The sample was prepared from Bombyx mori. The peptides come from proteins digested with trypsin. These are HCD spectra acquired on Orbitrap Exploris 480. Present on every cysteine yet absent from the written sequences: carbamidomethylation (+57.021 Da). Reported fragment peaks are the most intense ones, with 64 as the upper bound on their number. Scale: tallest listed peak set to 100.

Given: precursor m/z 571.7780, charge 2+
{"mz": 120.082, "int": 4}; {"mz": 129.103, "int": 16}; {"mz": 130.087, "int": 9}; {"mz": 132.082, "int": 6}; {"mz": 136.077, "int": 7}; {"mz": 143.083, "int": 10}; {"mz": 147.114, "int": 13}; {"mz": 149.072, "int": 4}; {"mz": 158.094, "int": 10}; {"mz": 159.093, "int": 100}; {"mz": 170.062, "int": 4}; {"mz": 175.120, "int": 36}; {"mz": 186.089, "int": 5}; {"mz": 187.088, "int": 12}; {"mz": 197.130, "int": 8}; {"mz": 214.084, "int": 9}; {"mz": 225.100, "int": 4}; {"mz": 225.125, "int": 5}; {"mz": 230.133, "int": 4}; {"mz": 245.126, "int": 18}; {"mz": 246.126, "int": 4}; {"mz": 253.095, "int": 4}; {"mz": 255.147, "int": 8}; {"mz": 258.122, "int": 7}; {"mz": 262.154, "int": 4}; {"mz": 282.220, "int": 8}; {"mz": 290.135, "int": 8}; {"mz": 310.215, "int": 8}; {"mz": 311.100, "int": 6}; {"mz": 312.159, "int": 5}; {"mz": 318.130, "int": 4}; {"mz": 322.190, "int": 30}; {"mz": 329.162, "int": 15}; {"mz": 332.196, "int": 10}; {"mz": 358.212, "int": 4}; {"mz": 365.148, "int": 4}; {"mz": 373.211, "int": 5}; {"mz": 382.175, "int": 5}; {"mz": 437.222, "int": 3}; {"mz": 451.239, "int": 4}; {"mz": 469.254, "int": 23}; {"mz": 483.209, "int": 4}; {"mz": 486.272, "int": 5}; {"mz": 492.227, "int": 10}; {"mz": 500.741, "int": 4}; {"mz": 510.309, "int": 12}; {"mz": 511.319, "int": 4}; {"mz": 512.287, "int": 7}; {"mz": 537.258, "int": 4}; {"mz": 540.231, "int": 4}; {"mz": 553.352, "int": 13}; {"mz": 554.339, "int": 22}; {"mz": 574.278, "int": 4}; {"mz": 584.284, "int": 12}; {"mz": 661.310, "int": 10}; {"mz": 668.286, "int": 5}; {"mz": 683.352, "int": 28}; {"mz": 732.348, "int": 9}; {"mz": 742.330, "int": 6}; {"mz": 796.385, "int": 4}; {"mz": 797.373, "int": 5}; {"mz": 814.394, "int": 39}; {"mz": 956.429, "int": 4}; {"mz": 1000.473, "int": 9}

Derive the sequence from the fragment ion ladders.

The precursor at m/z 571.7780 with charge 2+ has a neutral mass of 1141.541 Da.

y series, C-terminal residue first, counted from water plus a proton (19.018):
y1 147.114: +128.096 = K
y3 332.196: +185.082 = a gap, perhaps A + N, or G + Q
y4 469.254: +137.058 = H
y5 584.284: +115.030 = D
y6 683.352: +99.068 = V
y7 814.394: +131.042 = M
y8 1000.473: +186.079 = W
Last y -> MH+ (whole peptide): 142.08 = a gap consistent with A + A

b series from the N-terminal end, starting value H+ (1.007):
b2 143.083: +142.076 = a gap consistent with A + A
b3 329.162: +186.079 = W

These singly charged ions give only part of the sequence: <gap 142.076>WMVDH<gap 185.082>K.

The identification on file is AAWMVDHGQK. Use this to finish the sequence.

142.076: AA, 142.074 by calculation
185.082: GQ, 185.080 by calculation
Its calculated mass is 1141.534 Da, and the precursor gives 1141.541.

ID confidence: almost certain
Interpreted peaks: y1 (147.114), y3 (332.196), y4 (469.254), y5 (584.284), y6 (683.352), y7 (814.394), y8 (1000.473), y8^2+ (500.741), b2 (143.083), b3 (329.162), y1-H2O (129.103), y1-NH3 (130.087), y7-H2O (796.385), y7-NH3 (797.373), y8-NH3^2+ (492.227), internal-GQ-CO (158.094), internal-GQ (186.089), internal-DH-CO (225.100), internal-DH (253.095), internal-WM-CO (290.135), internal-WM (318.130), internal-MVDH (483.209), imm. W (159.093)